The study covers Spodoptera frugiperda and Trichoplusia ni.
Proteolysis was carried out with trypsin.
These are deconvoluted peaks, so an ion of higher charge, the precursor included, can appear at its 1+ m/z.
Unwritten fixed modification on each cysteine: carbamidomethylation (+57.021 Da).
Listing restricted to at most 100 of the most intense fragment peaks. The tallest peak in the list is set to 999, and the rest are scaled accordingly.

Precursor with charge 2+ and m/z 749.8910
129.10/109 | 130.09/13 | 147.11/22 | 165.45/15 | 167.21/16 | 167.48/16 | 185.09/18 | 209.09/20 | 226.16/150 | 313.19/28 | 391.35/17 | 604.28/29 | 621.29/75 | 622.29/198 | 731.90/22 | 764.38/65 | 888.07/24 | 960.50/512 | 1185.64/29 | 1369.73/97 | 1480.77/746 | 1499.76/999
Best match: EPSPKPVAESSSGVK
Match confidence: 90%
Close rivals: none found
Calculated mass: 1497.7675 Da
Error: -0.0 ppm
Backbone bonds with an ion: 5 of 14
Protein's organism: Trichoplusia ni
Observed mass: 1497.767 Da
Stretches of unproven order: P2-S3, P4-K5, P6-V7, A8-V14
Peak identities:
| m/z | ion |
|---|---|
| 147.11 | y1 |
| 764.38 | y8 |
| 960.50 | y10 |
| 1185.64 | y12 |
| 1369.73 | y14 |
| 129.10 | y1-H2O |
| 130.09 | y1-NH3 |
| 209.09 | b2-H2O |
| 313.19 | internal SPK |